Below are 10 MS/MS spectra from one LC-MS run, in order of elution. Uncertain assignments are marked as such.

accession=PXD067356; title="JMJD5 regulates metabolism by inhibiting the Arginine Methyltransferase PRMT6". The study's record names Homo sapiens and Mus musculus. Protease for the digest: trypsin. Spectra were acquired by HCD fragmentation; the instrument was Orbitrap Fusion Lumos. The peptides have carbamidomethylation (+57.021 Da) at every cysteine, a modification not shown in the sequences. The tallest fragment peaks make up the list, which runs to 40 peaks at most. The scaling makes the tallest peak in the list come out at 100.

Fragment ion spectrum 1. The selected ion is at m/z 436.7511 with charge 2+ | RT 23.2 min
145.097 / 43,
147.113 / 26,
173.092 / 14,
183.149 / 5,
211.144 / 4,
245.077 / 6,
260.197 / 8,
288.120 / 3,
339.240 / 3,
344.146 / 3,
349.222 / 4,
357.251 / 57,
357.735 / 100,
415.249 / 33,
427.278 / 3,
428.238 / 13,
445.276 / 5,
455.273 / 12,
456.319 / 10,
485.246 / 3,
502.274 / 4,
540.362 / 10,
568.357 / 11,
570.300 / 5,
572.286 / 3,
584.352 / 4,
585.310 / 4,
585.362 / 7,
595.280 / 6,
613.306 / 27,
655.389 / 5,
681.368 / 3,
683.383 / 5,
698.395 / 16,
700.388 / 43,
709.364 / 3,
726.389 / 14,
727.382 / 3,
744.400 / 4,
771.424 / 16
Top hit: (carb)-DLRGQLK - 80%
Fragment annotation:
147.113	y1
260.197	y2
445.276	y4
357.735	y6(2+)
485.246	b4
613.306	b5
726.389	b6
584.352	y5-NH3
349.222	y6-NH3(2+)
709.364	b6-NH3
585.310	a5
698.395	a6
428.238	parent-NH3(2+)
455.273	int. LRGQ

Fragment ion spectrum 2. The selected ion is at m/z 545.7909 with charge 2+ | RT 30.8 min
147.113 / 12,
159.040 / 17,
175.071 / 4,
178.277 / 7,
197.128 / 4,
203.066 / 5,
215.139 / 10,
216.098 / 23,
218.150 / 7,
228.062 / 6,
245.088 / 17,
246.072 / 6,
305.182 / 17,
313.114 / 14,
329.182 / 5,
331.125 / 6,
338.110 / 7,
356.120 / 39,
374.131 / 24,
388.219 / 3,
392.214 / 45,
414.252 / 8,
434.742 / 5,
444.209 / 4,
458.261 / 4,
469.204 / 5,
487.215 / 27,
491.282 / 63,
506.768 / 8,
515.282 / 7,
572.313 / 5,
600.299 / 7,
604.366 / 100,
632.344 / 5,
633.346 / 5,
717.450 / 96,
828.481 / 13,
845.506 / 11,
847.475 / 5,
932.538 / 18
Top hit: (carb)-DSQLIVSSAK - 90%
Formula: C45H79N13O18
Precursor error: +0.6 ppm
Matched intensity: 83%
Bonds covered: 9 of 9
Residues whose order the peaks leave open: none
Fragment annotation:
147.113	y1
218.150	y2
305.182	y3
392.214	y4
491.282	y5
604.366	y6
717.450	y7
845.506	y8
932.538	y9
159.040	b1
246.072	b2
374.131	b3
487.215	b4
600.299	b5
828.481	y8-NH3
414.252	y8-H2O(2+)
458.261	y9-NH3(2+)
228.062	b2-H2O
356.120	b3-H2O
469.204	b4-H2O
175.071	int. SS
216.098	int. SQ
329.182	int. SQL

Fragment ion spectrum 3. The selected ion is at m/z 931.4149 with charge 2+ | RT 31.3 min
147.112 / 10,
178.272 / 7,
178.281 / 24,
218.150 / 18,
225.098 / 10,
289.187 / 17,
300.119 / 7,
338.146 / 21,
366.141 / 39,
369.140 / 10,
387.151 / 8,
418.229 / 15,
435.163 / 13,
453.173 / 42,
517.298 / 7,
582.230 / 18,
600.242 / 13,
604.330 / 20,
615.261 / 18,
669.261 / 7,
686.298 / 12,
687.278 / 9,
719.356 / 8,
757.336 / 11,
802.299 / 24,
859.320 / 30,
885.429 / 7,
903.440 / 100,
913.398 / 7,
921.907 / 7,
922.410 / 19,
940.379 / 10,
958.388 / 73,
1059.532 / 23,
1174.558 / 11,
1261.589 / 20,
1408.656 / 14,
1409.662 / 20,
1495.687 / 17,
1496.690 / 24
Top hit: (carb)-ADHSFSDGVPSDSVEAAK - 85%
Formula: C77H116N22O32
Precursor error: +1.4 ppm
Matched intensity: 50%
Bonds covered: 13 of 17
Residues whose order the peaks leave open: A1-H3, G8-V9, P10-S11
Fragment annotation:
147.112	y1
218.150	y2
289.187	y3
418.229	y4
517.298	y5
604.330	y6
719.356	y7
903.440	y9
1059.532	y11
1174.558	y12
1261.589	y13
1408.656	y14
1495.687	y15
885.429	y9-H2O
922.410	parent-H2O(2+)
300.119	int. PSD
387.151	int. PSDS
615.261	int. PSDSVE
1409.662	y14 13C
1496.690	y15 13C

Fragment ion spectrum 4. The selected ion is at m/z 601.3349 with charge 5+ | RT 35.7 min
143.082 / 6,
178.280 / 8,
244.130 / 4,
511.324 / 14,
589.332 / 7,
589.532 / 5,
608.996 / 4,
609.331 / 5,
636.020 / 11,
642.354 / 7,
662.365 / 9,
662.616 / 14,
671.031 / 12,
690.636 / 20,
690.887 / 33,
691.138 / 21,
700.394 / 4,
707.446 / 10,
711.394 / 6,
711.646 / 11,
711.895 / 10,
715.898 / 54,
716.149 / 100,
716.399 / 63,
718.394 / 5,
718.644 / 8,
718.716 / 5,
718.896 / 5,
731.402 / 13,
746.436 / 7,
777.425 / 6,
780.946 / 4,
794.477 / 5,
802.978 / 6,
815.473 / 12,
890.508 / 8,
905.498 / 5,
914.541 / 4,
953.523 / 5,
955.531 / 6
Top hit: (carb)-VTLTRGGLQQPPHLPAGPHAHSPVPPGIK - 30%
Fragment annotation:
511.324	y5
707.446	y7
794.477	y8
731.402	y15(2+)
953.523	y19(2+)
636.020	y19(3+)
143.082	b1
244.130	b2

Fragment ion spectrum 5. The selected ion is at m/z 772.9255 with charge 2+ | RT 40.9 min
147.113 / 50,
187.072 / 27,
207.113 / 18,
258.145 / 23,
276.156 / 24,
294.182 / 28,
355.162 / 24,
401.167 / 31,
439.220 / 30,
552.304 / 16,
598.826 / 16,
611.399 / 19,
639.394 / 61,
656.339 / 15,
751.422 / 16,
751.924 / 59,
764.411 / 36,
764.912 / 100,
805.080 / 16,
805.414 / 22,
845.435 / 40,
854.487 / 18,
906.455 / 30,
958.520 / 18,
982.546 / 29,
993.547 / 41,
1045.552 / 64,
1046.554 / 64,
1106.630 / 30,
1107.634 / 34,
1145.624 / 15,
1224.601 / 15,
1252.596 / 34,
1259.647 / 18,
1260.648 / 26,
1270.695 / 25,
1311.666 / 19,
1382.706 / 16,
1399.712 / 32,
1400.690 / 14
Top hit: (carb)-RILNVPQELYEK - 35%
Fragment annotation:
147.113	y1
276.156	y2
439.220	y3
552.304	y4
906.455	y7
639.394	b5
993.547	b8
1106.630	b9
258.145	y2-H2O
611.399	a5
764.411	parent-NH3(2+)
355.162	int. PQE
1107.634	b9 13C

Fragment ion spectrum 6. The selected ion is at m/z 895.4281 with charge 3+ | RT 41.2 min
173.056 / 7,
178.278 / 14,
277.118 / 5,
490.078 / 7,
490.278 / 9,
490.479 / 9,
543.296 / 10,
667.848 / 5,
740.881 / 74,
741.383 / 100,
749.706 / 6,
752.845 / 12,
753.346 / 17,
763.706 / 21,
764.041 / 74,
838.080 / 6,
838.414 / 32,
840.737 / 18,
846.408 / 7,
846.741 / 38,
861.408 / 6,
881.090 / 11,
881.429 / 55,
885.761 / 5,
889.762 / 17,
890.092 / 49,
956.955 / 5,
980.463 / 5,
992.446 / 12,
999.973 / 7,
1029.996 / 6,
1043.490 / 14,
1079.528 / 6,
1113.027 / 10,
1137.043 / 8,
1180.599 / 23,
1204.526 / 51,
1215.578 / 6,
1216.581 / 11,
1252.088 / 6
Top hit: (carb)-EASLRSSSMPDSGRPAFRVVDTEF - 35%
Fragment annotation:
1180.599	y10
740.881	y13(2+)
838.080	y23(3+)
173.056	b1
861.408	b8
992.446	b9
1204.526	b11
752.845	b14(2+)
277.118	y2-H2O
838.414	y15-NH3(2+)
889.762	parent-NH3(3+)
741.383	y13(2+) 13C
753.346	b14(2+) 13C
890.092	parent-NH3(3+) 13C

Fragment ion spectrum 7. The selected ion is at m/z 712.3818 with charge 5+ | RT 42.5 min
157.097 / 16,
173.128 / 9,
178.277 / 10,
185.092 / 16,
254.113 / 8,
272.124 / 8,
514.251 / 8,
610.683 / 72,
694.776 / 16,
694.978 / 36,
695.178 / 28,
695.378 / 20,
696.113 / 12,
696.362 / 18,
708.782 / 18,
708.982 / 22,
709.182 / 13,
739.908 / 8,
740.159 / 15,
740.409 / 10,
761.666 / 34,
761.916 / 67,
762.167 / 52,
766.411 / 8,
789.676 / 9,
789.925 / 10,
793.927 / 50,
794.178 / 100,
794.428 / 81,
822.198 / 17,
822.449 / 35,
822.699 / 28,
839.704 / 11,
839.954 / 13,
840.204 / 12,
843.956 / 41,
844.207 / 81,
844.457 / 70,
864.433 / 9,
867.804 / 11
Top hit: SPSLESLSRPPSLGFGDTRLLSASTRAWKPQSK picked at isotope +1 - 25%; or SPSLESLSRPPSLGFGDTRLLSASTRAWKPQ(deam)SK - 5%
Fragment annotation (best match):
610.683	y16(3+)
694.776	y32(5+)
185.092	b2
272.124	b3
514.251	b5
864.433	b17(2+)
254.113	b3-H2O
696.362	b7-H2O
157.097	a2
708.782	parent-NH3(5+)
694.978	y32(5+) 13C
695.178	y32(5+) 13C2
695.378	y32(5+) 13C3
708.982	parent-NH3(5+) 13C
709.182	parent-NH3(5+) 13C2

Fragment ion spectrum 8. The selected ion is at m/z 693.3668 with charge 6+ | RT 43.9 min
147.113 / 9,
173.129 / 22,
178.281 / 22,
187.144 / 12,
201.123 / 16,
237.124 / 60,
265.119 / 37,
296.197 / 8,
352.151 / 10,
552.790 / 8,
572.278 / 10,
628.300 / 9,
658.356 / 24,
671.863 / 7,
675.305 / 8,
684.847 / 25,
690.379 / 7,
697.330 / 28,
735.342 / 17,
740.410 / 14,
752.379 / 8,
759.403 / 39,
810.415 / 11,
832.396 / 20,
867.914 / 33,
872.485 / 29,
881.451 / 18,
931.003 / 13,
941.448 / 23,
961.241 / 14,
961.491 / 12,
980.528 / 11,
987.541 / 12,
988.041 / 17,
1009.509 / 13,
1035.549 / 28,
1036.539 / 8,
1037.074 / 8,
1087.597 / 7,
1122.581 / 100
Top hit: VTLGTQPTVLRTFRSLSTTNVFACSDRPTVIYSSNHK picked at isotope +1 - 90%
Formula: C181H293N53O57S
Matched intensity: 22%
Bonds covered: 9 of 36
Residues whose order the peaks leave open: V1-T2, L3-N20, S25-I31, S33-H36
Fragment annotation:
147.113	y1
572.278	y5
735.342	y6
752.379	y13(2+)
832.396	y14(2+)
867.914	y15(2+)
941.448	y16(2+)
201.123	b2
1087.597	b20(2+)
296.197	b3-H2O
173.129	a2

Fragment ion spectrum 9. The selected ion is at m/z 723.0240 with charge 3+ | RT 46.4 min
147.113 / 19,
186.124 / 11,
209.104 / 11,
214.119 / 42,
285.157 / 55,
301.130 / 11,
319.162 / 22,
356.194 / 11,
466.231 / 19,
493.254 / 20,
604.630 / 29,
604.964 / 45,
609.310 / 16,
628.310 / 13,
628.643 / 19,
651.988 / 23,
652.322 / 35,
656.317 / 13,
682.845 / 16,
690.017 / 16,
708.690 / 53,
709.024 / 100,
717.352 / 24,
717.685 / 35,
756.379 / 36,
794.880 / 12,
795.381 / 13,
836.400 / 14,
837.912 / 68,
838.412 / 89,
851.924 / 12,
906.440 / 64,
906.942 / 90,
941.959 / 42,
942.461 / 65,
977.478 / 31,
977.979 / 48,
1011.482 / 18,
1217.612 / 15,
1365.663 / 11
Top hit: (carb)-GLAAHYFFPRQPCIFGDK - 85%
Formula: C101H143N27O25S
Precursor error: +1.5 ppm
Matched intensity: 78%
Bonds covered: 12 of 17
Residues whose order the peaks leave open: G1-L2, P9-Q11, P12-C13, G16-D17
Fragment annotation:
147.113	y1
319.162	y3
466.231	y4
836.400	y7
1217.612	y10
609.310	y10(2+)
682.845	y11(2+)
756.379	y12(2+)
837.912	y13(2+)
906.440	y14(2+)
941.959	y15(2+)
628.310	y15(3+)
977.478	y16(2+)
651.988	y16(3+)
214.119	b2
285.157	b3
356.194	b4
493.254	b5
656.317	b6
794.880	b13(2+)
186.124	a2
717.352	parent-NH3(3+)
209.104	int. AH
301.130	int. HY
628.643	y15(3+) 13C
652.322	y16(3+) 13C
717.685	parent-NH3(3+) 13C
795.381	b13(2+) 13C
838.412	y13(2+) 13C
906.942	y14(2+) 13C
942.461	y15(2+) 13C
977.979	y16(2+) 13C

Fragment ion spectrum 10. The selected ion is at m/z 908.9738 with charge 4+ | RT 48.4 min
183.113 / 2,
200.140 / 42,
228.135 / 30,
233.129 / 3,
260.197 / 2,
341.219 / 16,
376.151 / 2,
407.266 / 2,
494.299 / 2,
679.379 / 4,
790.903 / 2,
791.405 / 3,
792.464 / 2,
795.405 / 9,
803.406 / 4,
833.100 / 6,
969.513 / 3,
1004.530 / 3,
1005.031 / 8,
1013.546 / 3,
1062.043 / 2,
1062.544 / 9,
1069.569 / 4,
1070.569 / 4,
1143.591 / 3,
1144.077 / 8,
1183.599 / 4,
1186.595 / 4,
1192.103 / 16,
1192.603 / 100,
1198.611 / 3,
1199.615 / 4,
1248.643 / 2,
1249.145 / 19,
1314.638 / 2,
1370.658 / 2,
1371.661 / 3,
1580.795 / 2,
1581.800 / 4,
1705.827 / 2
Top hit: no reliable match